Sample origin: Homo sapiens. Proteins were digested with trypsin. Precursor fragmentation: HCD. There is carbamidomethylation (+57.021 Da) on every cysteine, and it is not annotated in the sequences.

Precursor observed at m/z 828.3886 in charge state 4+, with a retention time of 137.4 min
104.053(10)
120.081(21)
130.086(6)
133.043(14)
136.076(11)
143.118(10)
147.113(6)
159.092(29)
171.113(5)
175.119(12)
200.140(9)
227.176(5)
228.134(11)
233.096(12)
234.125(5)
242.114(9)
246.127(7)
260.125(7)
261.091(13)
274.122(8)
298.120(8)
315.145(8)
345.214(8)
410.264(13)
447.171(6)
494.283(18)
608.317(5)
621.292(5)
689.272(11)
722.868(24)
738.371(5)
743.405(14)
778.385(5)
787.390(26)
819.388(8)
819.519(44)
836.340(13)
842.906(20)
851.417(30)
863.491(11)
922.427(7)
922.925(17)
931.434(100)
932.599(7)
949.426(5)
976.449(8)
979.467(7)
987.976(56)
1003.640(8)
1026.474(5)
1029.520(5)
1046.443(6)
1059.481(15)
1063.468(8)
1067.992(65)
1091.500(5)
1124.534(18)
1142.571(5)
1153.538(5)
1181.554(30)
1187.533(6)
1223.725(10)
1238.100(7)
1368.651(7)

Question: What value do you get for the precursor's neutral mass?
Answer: Using (m/z − 1.00728) × 4, the mass is 3309.525 Da.

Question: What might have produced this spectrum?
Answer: MEWQNFLNLCICQETQLQHVEDYRR
Conf.: confident, 99%

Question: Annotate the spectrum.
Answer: immonium M = 104.053 | immonium F = 120.081 | immonium C(cam) = 133.043 | immonium Y = 136.076 | immonium W = 159.092 | y1 = 175.119 | internal LN-CO = 200.140 | internal LN = 228.134 | a2 = 233.096 | internal LC-CO = 246.127 | b2 = 261.091 | internal LC = 274.122 | internal WQ = 315.145 | b3 = 447.171 | y3 = 494.283 | y9^2 = 608.317 | y14^3 = 621.292 | b5 = 689.272 | y11^2 = 722.868 | y12-H2O^2 = 778.385 | y12^2 = 787.390 | b6 = 836.340 | y13-NH3^2 = 842.906 | y13^2 = 851.417 | y14-H2O^2 = 922.427 | y14-NH3^2 = 922.925 | y14^2 = 931.434 | b7 = 949.426 | y15-NH3^2 = 979.467 | y15^2 = 987.976 | b8-NH3 = 1046.443 | y16-NH3^2 = 1059.481 | b8 = 1063.468 | y16^2 = 1067.992 | y17^2 = 1124.534 | y18^2 = 1181.554 | y19^2 = 1238.100 | y21^2 = 1368.651

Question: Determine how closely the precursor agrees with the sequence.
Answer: Against the calculated m/z of 828.3852, the error is +4.1 ppm.

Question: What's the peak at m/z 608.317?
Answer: m/z 608.317 is assigned as y9^2, that is, the last 9 residues (LQHVEDYRR), charge 2+.